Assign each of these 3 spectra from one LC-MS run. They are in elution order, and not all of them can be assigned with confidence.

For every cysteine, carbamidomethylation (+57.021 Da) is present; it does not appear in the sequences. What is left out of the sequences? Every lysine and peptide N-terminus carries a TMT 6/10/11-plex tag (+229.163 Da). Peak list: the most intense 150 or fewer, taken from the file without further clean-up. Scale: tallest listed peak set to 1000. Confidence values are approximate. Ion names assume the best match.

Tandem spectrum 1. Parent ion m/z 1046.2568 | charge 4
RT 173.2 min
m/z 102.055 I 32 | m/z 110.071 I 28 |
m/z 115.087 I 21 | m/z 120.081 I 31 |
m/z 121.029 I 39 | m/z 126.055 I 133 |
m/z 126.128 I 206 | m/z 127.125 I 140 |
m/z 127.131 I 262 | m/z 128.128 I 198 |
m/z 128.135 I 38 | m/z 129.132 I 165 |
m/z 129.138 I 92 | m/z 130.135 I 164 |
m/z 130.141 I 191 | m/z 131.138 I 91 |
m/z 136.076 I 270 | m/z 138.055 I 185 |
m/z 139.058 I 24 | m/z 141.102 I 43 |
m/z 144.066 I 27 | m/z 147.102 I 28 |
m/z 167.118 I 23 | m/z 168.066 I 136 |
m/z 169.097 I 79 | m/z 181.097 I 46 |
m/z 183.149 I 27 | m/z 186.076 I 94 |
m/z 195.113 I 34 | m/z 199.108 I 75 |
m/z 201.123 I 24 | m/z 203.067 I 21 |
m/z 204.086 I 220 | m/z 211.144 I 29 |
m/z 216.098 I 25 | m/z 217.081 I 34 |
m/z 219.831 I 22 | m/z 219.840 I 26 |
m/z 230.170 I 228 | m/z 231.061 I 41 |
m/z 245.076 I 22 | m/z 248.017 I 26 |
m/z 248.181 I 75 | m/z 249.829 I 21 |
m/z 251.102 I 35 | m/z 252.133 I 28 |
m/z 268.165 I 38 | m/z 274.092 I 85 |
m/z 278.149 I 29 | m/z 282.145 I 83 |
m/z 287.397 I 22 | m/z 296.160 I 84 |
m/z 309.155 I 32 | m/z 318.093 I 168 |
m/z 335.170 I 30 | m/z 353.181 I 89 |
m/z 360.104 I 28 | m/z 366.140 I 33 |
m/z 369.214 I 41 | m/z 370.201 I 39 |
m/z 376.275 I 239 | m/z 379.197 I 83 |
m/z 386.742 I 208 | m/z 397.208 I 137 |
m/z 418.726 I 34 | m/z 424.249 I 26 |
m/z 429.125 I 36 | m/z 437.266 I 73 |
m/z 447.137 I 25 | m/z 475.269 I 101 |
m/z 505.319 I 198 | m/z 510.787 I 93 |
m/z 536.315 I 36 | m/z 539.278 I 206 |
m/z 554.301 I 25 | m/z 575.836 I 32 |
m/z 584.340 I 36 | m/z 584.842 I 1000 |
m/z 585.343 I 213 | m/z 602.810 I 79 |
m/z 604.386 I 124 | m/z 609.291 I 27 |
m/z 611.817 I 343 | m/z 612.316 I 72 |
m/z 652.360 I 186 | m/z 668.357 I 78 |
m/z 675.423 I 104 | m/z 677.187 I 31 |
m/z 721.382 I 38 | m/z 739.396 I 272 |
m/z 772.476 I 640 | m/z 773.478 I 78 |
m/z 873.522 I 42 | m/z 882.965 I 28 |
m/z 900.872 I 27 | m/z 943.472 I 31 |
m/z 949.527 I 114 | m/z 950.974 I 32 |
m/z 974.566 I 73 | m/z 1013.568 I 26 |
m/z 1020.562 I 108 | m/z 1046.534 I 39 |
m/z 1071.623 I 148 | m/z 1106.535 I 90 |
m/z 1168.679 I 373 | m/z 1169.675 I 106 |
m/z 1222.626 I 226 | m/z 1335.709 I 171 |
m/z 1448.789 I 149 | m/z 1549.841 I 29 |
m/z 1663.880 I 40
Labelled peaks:
- y1 +K, 376.275
- y2 +E, 505.319
- y3 +V, 604.386
- y4 +A, 675.423
- y5 +P, 772.476
- y5 2+, 386.742
- y6 +T, 873.522
- y6 2+, 437.266
- y7 +T, 974.566
- y8 +P, 1071.623
- y8 2+, 536.315
- y9 +P, 1168.679
- y9 2+, 584.842
- b2 +GH, 424.249
- b3 +D, 539.278
- b4 +L, 652.360
- b5 +S, 739.396
- b5 2+, 370.201
- b6 2+ +P, 418.726
- b7 +L, 949.527
- b7 2+, 475.269
- b8 +A, 1020.562
- b8 2+, 510.787
- b9 2+ +S, 554.301
- b10 +D, 1222.626
- b10 2+, 611.817
- b11 +I, 1335.709
- b11 2+, 668.357
- b12 +L, 1448.789
- b13 +T, 1549.841
- b14 +N, 1663.880
- b15 2+ +T, 882.965
- y9-H2O 2+, 575.836
- b5-H2O, 721.382
- b10-H2O 2+, 602.810
- PA-CO internal, 141.102
- PP-CO internal, 167.118
- PA internal, 169.097
- PT-H2O internal, 181.097
- PL-CO internal, 183.149
- PP internal, 195.113
- PT internal, 199.108
- LS internal, 201.123
- SD internal, 203.067
- PL internal, 211.144
- TN internal, 216.098
- DE-CO internal, 217.081
- DD internal, 231.061
- DE internal, 245.076
- PAV internal, 268.165
- PPT-H2O internal, 278.149
- PPT internal, 296.160
- SPLA internal, 369.214
- PPTT internal, 397.208
- Imm-E, 102.055
- Imm-H, 110.071
- Imm-Y, 136.076
- cleaved tag, 230.170
- tag reporter, 126.128
- tag reporter, 127.125
- tag reporter, 127.131
- tag reporter, 128.128
- tag reporter, 128.135
- tag reporter, 129.132
- tag reporter, 129.138
- tag reporter, 130.135
- tag reporter, 130.141
- tag reporter, 131.138
- y9 2+ M+1, 585.343
- b10 2+ M+1, 612.316
- y5 M+1, 773.478
- y9 M+1, 1169.675
Candidate: GHDLSPLASDILTNTS(+79.97)GSMDEGDDYLPPTTPAVEK (35%) or GHDLSPLASDILTNTSGS(+79.97)MDEGDDYLPPTTPAVEK (35%) or GHDLSPLASDILTNTSGSMDEGDDY(+79.97)LPPTTPAVEK (20%) or GHDLSPLASDILTNT(+79.97)SGSMDEGDDYLPPTTPAVEK (5%)
Measured neutral mass: 4180.998 Da

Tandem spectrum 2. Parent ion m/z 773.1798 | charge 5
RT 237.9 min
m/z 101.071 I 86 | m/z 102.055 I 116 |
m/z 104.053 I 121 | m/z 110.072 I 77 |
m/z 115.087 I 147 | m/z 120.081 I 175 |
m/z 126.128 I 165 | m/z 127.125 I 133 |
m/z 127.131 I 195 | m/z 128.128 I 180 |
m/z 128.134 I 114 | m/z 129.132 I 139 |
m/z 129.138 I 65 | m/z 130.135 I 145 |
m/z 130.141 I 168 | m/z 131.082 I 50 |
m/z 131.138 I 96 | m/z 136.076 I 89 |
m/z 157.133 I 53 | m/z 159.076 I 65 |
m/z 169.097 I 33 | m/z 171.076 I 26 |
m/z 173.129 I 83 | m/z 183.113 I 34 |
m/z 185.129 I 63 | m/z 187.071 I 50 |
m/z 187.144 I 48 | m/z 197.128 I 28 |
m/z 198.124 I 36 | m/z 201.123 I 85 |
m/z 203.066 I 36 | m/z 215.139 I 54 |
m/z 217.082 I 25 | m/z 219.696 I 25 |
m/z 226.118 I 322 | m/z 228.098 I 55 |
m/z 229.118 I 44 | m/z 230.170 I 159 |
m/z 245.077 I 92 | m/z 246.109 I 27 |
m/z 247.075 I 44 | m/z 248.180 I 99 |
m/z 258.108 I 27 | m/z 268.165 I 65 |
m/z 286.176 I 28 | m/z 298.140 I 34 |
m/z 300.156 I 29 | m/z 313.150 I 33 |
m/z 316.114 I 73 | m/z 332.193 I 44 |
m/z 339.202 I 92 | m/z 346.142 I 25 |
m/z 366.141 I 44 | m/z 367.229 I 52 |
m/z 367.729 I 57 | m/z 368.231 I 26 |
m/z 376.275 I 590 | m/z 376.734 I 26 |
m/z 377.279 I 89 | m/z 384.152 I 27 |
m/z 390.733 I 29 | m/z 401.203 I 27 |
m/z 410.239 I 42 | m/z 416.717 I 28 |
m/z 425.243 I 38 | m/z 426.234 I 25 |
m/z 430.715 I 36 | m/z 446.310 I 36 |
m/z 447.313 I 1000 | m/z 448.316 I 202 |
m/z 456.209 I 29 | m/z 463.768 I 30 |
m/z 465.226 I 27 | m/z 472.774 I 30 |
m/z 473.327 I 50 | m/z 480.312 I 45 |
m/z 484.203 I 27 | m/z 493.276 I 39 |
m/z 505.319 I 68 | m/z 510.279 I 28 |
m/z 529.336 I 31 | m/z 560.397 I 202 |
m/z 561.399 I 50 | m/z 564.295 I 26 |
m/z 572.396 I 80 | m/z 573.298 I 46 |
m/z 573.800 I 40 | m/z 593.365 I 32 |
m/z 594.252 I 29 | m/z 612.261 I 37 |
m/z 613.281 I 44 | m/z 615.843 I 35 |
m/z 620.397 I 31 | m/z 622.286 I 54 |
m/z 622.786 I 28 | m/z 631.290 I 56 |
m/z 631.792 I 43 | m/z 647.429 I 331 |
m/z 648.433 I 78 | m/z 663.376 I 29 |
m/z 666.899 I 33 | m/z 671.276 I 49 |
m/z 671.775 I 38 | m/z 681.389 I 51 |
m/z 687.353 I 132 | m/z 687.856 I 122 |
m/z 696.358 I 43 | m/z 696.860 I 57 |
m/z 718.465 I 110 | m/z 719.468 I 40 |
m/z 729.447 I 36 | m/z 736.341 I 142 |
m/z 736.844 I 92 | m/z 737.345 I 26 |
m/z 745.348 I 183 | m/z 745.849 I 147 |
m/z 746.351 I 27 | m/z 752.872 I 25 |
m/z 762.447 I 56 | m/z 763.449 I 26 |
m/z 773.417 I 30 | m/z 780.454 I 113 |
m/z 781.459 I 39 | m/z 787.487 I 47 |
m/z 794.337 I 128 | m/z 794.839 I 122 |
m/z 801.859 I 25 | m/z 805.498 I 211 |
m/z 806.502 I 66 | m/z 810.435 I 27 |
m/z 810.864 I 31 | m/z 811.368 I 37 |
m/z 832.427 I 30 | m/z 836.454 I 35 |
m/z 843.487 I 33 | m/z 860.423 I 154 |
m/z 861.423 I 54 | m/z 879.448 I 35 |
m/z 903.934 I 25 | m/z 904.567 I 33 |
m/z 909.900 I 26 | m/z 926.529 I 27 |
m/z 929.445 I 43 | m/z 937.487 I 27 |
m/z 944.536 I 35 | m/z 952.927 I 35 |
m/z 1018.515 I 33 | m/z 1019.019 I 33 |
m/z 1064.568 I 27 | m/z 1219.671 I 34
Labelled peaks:
- y1 +K, 376.275
- y2 +A, 447.313
- y3 +L, 560.397
- y4 +S, 647.429
- y5 +A, 718.465
- y6 +S, 805.498
- y7 +V, 904.567
- y10 +ADE, 1219.671
- b1 +H, 367.229
- b2 +L, 480.312
- b5 +S(+79.97)NV, 860.423
- b5 2+, 430.715
- b12 2+, 794.337
- y6-H2O, 787.487
- b4-H3PO4, 663.376
- b4-H3PO4 2+, 332.193
- b5-H3PO4, 762.447
- b6-H2O, 929.445
- b6-H3PO4 2+, 425.243
- b6-H2O 2+, 465.226
- b10-H3PO4 2+, 631.290
- b10-H2O 2+, 671.276
- b12-H3PO4 2+, 745.348
- b13-H3PO4 2+, 810.864
- a5, 832.427
- TG-CO internal, 131.082
- LA-CO internal, 157.133
- TG internal, 159.076
- SI-CO internal, 173.129
- SI-H2O internal, 183.113
- LA internal, 185.129
- AD internal, 187.071
- TL-CO internal, 187.144
- TL-H2O internal, 197.128
- PQ-CO internal, 198.124
- SI internal, 201.123
- DS internal, 203.066
- TL internal, 215.139
- DE-CO internal, 217.082
- PQ internal, 226.118
- TGS-H2O internal, 228.098
- ID internal, 229.118
- DE internal, 245.077
- TGS internal, 246.109
- DM internal, 247.075
- LAT-H2O internal, 268.165
- LAT internal, 286.176
- LAD internal, 300.156
- SPQ internal, 313.150
- ADE internal, 316.114
- PQL internal, 339.202
- DMV internal, 346.142
- TLAD internal, 401.203
- PQLA internal, 410.239
- SPQL internal, 426.234
- Imm-Q, 101.071
- Imm-E, 102.055
- Imm-M, 104.053
- Imm-H, 110.072
- cleaved tag, 230.170
- tag reporter, 126.128
- tag reporter, 127.125
- tag reporter, 127.131
- tag reporter, 128.128
- tag reporter, 128.134
- tag reporter, 129.132
- tag reporter, 129.138
- tag reporter, 130.135
- tag reporter, 130.141
- tag reporter, 131.138
- b1 M+1, 368.231
- y1 M+1, 377.279
- y2 M+1, 448.316
- y3 M+1, 561.399
- b10-H3PO4 2+ M+1, 631.792
- y4 M+1, 648.433
- b10-H2O 2+ M+1, 671.775
- y5 M+1, 719.468
- b12-H3PO4 2+ M+1, 745.849
- b12-H3PO4 2+ M+2, 746.351
- b5-H3PO4 M+1, 763.449
- b12 2+ M+1, 794.839
- y6 M+1, 806.502
- b13-H3PO4 2+ M+1, 811.368
- b5 M+1, 861.423
Candidate: HLS(+79.97)NVSS(+79.97)TGSIDMVDSPQLATLADEVSASLAK (25%) or HLS(+79.97)NVSSTGS(+79.97)IDMVDSPQLATLADEVSASLAK (20%) or HLS(+79.97)NVSST(+79.97)GSIDMVDSPQLATLADEVSASLAK (15%) or HLSNVS(+79.97)S(+79.97)TGSIDMVDSPQLATLADEVSASLAK (10%)
Measured neutral mass: 3860.863 Da

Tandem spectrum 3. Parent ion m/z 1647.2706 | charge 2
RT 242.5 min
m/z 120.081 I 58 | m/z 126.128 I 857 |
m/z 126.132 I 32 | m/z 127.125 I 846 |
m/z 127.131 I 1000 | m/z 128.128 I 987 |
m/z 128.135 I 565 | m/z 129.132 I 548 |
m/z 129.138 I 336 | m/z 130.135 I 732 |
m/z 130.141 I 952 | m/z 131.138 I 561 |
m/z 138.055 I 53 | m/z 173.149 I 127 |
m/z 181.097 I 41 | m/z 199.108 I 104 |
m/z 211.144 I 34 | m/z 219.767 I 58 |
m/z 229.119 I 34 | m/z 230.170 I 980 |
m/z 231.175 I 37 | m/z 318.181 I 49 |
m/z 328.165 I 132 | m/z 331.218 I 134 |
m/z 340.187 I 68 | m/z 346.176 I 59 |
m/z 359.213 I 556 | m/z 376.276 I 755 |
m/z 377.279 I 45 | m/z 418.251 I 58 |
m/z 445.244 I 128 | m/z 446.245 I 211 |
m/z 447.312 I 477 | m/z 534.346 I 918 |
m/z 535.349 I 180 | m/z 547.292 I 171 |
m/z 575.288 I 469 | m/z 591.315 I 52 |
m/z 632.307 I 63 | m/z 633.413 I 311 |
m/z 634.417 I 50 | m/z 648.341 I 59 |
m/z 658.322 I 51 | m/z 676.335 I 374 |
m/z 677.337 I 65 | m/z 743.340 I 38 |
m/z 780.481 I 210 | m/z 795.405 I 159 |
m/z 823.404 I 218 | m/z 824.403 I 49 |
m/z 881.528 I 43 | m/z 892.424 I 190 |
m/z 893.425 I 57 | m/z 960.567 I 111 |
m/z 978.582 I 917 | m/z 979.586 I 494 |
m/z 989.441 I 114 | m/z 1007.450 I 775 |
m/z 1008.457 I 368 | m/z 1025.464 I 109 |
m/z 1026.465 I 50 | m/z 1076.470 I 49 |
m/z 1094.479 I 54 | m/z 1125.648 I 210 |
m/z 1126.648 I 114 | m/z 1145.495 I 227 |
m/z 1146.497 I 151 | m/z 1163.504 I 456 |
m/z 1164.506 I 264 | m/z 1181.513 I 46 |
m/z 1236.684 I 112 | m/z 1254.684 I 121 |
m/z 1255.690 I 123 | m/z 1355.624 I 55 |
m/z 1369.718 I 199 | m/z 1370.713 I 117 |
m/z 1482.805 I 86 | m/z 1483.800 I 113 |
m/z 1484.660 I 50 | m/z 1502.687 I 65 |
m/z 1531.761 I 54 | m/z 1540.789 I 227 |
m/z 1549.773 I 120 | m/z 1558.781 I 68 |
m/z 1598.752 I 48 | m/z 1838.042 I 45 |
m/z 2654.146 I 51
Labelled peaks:
- y1 +K, 376.276
- y2 +A, 447.312
- y3 +S, 534.346
- y4 +V, 633.413
- y5 +F, 780.481
- y6 +T, 881.528
- y7 +P, 978.582
- y8 +F, 1125.648
- y9 +E, 1254.684
- y10 +D, 1369.718
- y11 +I, 1482.805
- b1 +E, 359.213
- b2 +S, 446.245
- b3 +E, 575.288
- b4 +T, 676.335
- b5 +F, 823.404
- b7 +SD, 1025.464
- y7-H2O, 960.567
- y9-H2O, 1236.684
- b4-H2O, 658.322
- b6-H2O, 892.424
- b7-H2O, 1007.450
- b8-H3PO4, 1094.479
- a1, 331.218
- a2, 418.251
- a3, 547.292
- a4, 648.341
- a5, 795.405
- PT-H2O internal, 181.097
- PT internal, 199.108
- PI internal, 211.144
- ID internal, 229.119
- FPT-H2O internal, 328.165
- PIE internal, 340.187
- FPT internal, 346.176
- PTFV internal, 445.244
- Imm-F, 120.081
- cleaved tag, 230.170
- tag reporter, 126.128
- tag reporter, 126.132
- tag reporter, 127.125
- tag reporter, 127.131
- tag reporter, 128.128
- tag reporter, 128.135
- tag reporter, 129.132
- tag reporter, 129.138
- tag reporter, 130.135
- tag reporter, 130.141
- tag reporter, 131.138
- cleaved tag M+1, 231.175
- y1 M+1, 377.279
- y3 M+1, 535.349
- y4 M+1, 634.417
- b4 M+1, 677.337
- b5 M+1, 824.403
- b6-H2O M+1, 893.425
- y7 M+1, 979.586
- b7-H2O M+1, 1008.457
- b7 M+1, 1026.465
- y8 M+1, 1126.648
- y9 M+1, 1255.690
- y10 M+1, 1370.713
- y11 M+1, 1483.800
Candidate: ESETFSDS(+79.97)S(+79.97)PIEIIDEFPTFVSAK (95%)
Measured neutral mass: 3292.527 Da

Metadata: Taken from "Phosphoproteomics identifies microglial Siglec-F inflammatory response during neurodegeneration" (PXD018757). Source organism: Mus musculus. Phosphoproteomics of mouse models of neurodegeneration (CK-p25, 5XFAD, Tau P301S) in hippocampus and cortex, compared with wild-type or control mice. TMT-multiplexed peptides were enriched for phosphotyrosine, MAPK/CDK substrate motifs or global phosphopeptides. Recorded for this sample: method: TMT labelled, phosphopeptide enrichment, LC-MS/MS. Protease: trypsin. Fragmentation = HCD.